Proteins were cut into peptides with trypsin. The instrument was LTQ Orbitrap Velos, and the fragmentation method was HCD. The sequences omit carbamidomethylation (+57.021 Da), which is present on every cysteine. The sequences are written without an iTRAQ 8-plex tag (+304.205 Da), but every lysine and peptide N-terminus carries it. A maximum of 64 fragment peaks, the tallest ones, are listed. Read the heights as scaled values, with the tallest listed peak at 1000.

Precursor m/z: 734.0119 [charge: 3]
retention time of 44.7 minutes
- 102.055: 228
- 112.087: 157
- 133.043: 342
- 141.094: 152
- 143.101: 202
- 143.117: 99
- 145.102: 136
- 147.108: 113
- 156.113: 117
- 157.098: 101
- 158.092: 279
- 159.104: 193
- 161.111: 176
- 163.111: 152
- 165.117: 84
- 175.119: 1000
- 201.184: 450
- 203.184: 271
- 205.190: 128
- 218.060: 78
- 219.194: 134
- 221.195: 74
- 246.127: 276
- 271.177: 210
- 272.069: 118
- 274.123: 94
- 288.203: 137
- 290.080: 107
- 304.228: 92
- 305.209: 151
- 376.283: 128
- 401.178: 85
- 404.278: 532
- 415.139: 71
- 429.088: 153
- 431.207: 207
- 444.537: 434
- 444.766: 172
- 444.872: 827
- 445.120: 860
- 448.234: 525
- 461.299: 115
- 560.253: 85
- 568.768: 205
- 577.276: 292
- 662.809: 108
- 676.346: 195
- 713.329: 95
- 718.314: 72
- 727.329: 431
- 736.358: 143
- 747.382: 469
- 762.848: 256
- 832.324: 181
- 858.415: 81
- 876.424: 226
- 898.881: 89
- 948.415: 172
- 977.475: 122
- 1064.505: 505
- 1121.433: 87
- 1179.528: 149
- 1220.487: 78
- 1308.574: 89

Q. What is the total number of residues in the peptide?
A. The peptide has 16 residues.

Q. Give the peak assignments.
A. y1 +R at 175.12 | y2 +L at 288.20 | y3 +C at 448.23 | y4 +E at 577.28 | y5 +V at 676.35 | y6 +A at 747.38 | y7 +E at 876.42 | y8 +T at 977.48 | y9 +S at 1064.51 | y10 +D at 1179.53 | y11 +E at 1308.57 | y15++ at 898.88 | b1 +V at 404.28 | b2 +G at 461.30 | b4 +CD at 736.36 | b7++ +RED at 568.77 | b9++ +ST at 662.81 | b10++ +E at 727.33 | b11++ +A at 762.85 | y1-NH3 at 158.09 | y2-NH3 at 271.18 | y3-NH3 at 431.21 | y4-NH3 at 560.25 | y7-H2O at 858.42 | b14-NH3++ at 948.42 | a1 at 376.28 | internal-GC at 218.06 | internal-CL-CO at 246.13 | internal-EC-H2O at 272.07 | internal-CL at 274.12 | internal-EC at 290.08 | internal-DRE at 401.18 | Imm-E at 102.06 | Imm-R-NH3 at 112.09 | Imm-C(cam) at 133.04 | intact tag at 305.21

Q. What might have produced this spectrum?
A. VGCDREDSTEAVECLR (almost certain, 99%)

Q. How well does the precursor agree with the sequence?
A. m/z (calc) = 734.0140; error = -2.9 ppm.

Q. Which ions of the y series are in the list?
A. y1, y2, y3, y4, y5, y6, y7, y8, y9, y10, y11 and y15.